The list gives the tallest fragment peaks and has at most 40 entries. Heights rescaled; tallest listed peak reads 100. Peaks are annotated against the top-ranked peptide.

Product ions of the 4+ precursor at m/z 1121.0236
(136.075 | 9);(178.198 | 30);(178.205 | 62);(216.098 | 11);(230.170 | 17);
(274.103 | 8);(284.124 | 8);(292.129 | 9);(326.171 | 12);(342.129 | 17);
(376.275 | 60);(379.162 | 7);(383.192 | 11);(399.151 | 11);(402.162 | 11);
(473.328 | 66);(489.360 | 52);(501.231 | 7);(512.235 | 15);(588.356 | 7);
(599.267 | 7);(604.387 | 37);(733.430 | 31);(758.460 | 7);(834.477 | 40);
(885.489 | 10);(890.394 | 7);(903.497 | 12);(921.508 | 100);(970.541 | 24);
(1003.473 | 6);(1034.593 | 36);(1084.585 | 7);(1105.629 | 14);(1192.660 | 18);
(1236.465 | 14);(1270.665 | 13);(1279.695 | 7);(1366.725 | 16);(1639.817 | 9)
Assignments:
376.275	y1
489.360	y2
604.387	y3
733.430	y4
834.477	y5
921.508	y6
1034.593	y7
1105.629	y8
1192.660	y9
1279.695	y10
1366.725	y11
1639.817	y14
216.098	b2
402.162	b4
501.231	b5
1236.465	b12
903.497	y6-H2O
274.103	int(SAD)
284.124	int(GPE)
292.129	int(YQ)
342.129	int(PED)
379.162	int(SYQ)
399.151	int(GPED)
136.075	immonium Y
230.170	tag ion
Shortlist:
1) NTADVEESADGM(ox)ILGPEDLSYQLYDVSGESSSAISTEDLK(tmt) (confidence 90%)
Modifications: oxidation on M12 and a TMT 6/10/11-plex tag on K40; Calculated monoisotopic mass: 4480.0690 Da; Cleavages seen: 16 of 39; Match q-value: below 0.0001; Protein: La-related protein 4 (Larp4, Q8BWW4); Order not shown by the fragments: N1-T2, A3-D4, E6-M12, I13-V26, S27-E29

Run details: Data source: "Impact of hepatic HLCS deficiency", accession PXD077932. Biological source: Mus musculus. Sample conditions: run type: fraction series; material: liver; genotype: Hlcs floxed; time: 24 h fasted; tmt mix: eGFP-injected control and iCre-injected Hlcs liver knockout; fraction: 23. The digesting enzyme was trypsin. Instrument: Orbitrap Fusion Lumos (fragmentation by HCD).